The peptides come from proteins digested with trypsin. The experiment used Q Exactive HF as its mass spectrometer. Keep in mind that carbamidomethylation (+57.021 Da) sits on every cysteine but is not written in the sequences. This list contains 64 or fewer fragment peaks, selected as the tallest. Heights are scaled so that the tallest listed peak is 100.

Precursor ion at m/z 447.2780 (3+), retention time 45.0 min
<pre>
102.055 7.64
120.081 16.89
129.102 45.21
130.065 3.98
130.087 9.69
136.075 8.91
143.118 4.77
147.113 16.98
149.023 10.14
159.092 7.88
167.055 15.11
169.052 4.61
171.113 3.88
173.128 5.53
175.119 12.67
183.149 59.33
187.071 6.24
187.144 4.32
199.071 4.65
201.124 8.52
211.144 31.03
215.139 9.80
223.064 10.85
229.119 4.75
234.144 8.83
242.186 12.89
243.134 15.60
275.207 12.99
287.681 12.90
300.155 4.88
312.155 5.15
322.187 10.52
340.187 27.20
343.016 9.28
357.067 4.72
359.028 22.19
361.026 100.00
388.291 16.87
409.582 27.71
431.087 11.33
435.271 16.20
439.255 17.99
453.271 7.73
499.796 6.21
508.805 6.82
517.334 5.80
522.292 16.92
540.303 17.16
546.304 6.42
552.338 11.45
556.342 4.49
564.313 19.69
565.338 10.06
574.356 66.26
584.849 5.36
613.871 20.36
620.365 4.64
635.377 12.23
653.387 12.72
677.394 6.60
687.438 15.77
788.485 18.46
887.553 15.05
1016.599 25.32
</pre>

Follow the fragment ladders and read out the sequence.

Converting the precursor at m/z 447.2780 (3+) to neutral mass gives 1338.812 Da.

Beginning at water plus a proton (19.018), read the y ions from the C-terminus:
y1 147.113: +128.095 = K
y2 275.207: +128.094 = K
y3 388.291: +113.084 = L/I
y4 517.334: +129.043 = E
y5 574.356: +57.022 = G
y6 687.438: +113.082 = L/I
y7 788.485: +101.047 = T
Final y -> MH+: 551.33 = a gap that this step does not resolve

b ladder as read from the N-terminus, with a proton (1.007) as the base:
b 439.255: +438.248 = a gap that this step does not resolve
b 552.338: +113.083 = L/I
b 653.387: +101.049 = T

What the steps support is [438.248 Da]LTLGELKK; they leave the rest open. Mass does not tell L from I, so L stands for either.

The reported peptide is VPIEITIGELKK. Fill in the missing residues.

Gap 438.248 -> VPIE (438.248)
The whole peptide comes to 1338.812 Da, against 1338.812 measured.

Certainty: 99%
Fragment matches: y1 147.113, y2 275.207, y3 388.291, y4 517.334, y5 574.356, y5^2 287.681, y6 687.438, y7 788.485, b4 439.255, b5 552.338, b6 653.387, y1-H2O 129.102, y1-NH3 130.087, y5-H2O 556.342, b6-H2O 635.377, internal IGE 300.155, internal PIE 340.187, internal PIEI 453.271, imm E 102.055